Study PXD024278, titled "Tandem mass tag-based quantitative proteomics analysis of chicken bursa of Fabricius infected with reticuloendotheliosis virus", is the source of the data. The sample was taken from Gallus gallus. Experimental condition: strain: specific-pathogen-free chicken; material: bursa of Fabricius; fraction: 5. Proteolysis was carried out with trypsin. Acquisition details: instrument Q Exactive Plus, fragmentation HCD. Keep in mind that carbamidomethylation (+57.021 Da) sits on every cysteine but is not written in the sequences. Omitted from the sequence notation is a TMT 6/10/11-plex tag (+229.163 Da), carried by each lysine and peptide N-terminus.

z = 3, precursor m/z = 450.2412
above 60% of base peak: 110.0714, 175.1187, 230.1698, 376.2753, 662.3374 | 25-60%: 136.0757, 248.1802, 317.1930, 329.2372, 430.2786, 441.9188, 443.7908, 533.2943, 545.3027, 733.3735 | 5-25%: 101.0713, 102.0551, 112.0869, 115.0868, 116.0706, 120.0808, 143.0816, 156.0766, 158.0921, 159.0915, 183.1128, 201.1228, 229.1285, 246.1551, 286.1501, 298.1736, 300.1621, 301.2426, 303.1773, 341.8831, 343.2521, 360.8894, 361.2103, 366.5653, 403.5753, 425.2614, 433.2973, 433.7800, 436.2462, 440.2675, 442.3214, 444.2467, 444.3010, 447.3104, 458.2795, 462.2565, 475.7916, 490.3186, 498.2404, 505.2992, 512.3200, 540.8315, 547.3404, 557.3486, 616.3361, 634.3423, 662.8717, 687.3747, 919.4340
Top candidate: MTAEAADIAAR (99%)
Molecular formula: C53[13C]4H98N15[15N]O19S; Monoisotopic mass: 1347.7019 Da; Precursor mass error: -0.1 ppm; Share of listed intensity explained: 46%; Taxon: Gallus gallus; Measured neutral mass: 1347.702 Da
Identified fragments: E immonium = 102.0551; R-NH3 immonium = 112.0869; y1-NH3 = 158.0921; y1 = 175.1187; y2-NH3 = 229.1285; intact tag = 230.1698; y2 = 246.1551; y3-NH3 = 300.1621; y3 = 317.1930; b1 = 361.2103; y4 = 430.2786; b2-H2O = 444.2467; b2 = 462.2565; a3 = 505.2992; b3 = 533.2943; y5 = 545.3027; y6 = 616.3361; a4 = 634.3423; b4 = 662.3374; y7 = 687.3747; b5 = 733.3735; b7 = 919.4340